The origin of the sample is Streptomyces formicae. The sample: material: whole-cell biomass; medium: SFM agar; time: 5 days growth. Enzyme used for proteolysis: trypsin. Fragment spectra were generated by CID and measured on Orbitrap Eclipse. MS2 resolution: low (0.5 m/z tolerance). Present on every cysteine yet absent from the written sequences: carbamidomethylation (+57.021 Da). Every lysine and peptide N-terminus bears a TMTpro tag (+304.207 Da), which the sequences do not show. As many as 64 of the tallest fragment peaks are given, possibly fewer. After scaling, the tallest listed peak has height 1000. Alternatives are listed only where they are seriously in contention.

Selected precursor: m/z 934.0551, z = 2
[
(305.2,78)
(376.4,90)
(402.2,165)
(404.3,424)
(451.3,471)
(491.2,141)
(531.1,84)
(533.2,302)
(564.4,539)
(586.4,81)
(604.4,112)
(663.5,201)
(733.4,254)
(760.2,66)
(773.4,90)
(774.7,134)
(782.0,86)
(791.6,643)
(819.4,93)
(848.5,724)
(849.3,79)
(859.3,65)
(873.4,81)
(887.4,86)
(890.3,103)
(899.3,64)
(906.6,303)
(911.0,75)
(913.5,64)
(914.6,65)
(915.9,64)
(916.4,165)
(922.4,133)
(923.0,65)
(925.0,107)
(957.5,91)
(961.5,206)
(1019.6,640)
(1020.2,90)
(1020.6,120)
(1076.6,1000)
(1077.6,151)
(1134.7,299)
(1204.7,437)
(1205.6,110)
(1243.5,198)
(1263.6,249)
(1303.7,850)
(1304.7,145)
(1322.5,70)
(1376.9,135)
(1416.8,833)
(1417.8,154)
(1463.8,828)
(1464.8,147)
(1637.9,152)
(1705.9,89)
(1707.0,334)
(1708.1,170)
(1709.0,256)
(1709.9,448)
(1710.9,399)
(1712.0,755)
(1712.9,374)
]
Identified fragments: {"451.3": "y1 +K", "564.4": "y2 +L", "663.5": "y3 +V", "791.6": "y4 +Q", "906.6": "y5 +D", "1019.6": "y6 +L", "1134.7": "y7 +D", "1263.6": "y8 +E", "1376.9": "y9 +L", "1463.8": "y10 +S", "404.3": "b1 +V", "491.2": "b2 +S", "604.4": "b3 +L", "733.4": "b4 +E", "848.5": "b5 +D", "961.5": "b6 +L", "1076.6": "b7 +D", "1204.7": "b8 +Q", "1303.7": "b9 +V", "1416.8": "b10 +L", "773.4": "y4-H2O", "586.4": "b3-H2O", "376.4": "a1", "925.0": "p-H2O^2+", "1077.6": "b7 13C", "1205.6": "b8 13C", "1304.7": "b9 13C", "1417.8": "b10 13C", "1464.8": "y10 13C"}
ID: VSLEDLDQVLK - firm, 99%
Modified residues: only the fixed ones
Molecular formula: C71[13C]14H145N15[15N]4O26
Mass error: -0.1 ppm
Intensity explained: 65%
Bond coverage: 10 of 10
Source protein: Translation initiation factor IF-2 (infB, A0A291QGN2)
Location: 395-405
Species: Streptomyces formicae
Order not shown by the fragments: none